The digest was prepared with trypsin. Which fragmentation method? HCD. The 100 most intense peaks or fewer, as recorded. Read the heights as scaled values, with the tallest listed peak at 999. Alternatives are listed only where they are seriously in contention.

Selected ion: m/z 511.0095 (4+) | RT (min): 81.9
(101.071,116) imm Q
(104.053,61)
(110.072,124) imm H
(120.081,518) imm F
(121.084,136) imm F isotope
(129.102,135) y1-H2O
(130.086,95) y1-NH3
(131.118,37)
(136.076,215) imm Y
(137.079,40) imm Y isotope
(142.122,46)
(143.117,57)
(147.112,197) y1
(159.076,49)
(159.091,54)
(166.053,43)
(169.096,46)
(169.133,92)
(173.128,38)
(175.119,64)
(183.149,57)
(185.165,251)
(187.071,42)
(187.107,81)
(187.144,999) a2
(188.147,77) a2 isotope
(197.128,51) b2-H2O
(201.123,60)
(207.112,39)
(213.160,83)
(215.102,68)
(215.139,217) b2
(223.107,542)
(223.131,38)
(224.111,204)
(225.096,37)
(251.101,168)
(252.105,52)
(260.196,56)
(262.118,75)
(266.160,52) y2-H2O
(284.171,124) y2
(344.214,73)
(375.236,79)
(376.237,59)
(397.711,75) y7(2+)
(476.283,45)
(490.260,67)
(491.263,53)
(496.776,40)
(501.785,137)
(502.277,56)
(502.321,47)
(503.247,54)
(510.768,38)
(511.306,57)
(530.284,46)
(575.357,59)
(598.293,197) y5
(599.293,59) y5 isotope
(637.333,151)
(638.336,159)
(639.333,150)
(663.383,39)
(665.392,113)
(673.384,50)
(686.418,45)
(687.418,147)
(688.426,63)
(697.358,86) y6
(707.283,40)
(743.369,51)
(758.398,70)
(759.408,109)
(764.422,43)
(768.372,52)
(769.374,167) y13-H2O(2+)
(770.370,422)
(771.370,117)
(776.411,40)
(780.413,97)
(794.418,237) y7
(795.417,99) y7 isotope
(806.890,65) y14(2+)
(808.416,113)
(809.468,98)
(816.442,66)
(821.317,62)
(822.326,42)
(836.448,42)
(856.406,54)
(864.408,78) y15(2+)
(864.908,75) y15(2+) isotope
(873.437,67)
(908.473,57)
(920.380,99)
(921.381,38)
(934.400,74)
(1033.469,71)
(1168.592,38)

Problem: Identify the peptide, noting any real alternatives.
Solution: TIVDGYSHFNLPVAQDHK (confidence 0.99)